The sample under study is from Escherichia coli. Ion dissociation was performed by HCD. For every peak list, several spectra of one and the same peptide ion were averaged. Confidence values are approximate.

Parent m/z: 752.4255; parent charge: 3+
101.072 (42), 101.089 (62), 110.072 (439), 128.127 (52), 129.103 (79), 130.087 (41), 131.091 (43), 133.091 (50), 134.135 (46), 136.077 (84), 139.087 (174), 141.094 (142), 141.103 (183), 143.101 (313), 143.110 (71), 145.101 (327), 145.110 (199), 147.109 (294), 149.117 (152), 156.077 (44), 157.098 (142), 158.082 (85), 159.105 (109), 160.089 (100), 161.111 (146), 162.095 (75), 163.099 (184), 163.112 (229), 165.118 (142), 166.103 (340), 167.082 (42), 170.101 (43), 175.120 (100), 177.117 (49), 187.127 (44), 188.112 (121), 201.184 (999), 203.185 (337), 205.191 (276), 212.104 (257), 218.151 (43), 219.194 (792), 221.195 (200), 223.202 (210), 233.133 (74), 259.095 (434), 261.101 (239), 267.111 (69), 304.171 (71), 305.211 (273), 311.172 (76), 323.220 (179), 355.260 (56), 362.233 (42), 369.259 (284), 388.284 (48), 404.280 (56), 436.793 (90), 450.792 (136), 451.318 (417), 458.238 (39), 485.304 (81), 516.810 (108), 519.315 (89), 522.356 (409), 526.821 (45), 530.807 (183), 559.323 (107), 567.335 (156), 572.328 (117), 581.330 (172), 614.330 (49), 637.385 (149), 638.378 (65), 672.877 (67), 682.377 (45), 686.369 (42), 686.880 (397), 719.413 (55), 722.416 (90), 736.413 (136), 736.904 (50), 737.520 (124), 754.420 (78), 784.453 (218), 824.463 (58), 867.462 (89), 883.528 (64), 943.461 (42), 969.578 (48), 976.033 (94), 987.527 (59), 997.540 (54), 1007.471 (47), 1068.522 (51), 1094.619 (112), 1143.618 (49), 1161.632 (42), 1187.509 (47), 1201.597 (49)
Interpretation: (+304.21)-K(+304.21)YC(+57.02)TPNVFDAK(+304.21)
P(correct): 99%
PTMs: an iTRAQ 8-plex tag on the N-terminus, an iTRAQ 8-plex tag on K1, carbamidomethylation on C3 and an iTRAQ 8-plex tag on K11
Chemical formula: C81[13C]21H163N24[15N]3O27S
Calculated monoisotopic mass: 2254.2548 Da
Cleavages seen: 9 of 10
Source protein: Phosphoserine aminotransferase (serC, P23721)
Position in protein: 112-122
Stretches of unproven order: P5-N6
Fragment annotation:
136.08,imm. Y
305.21,cleaved tag
311.17,internal PNV
369.26,b1++
450.79,b2++
451.32,y1+
458.24,internal PNVF
522.36,y2+
530.81,b3++
572.33,b4-H2O++
581.33,b4++
637.39,y3+
638.38,y3+ iso1
686.88,b6++
736.41,b7++
736.90,b7++ iso1
737.52,b1+
784.45,y4+
867.46,b9++
883.53,y5+
1094.62,y7+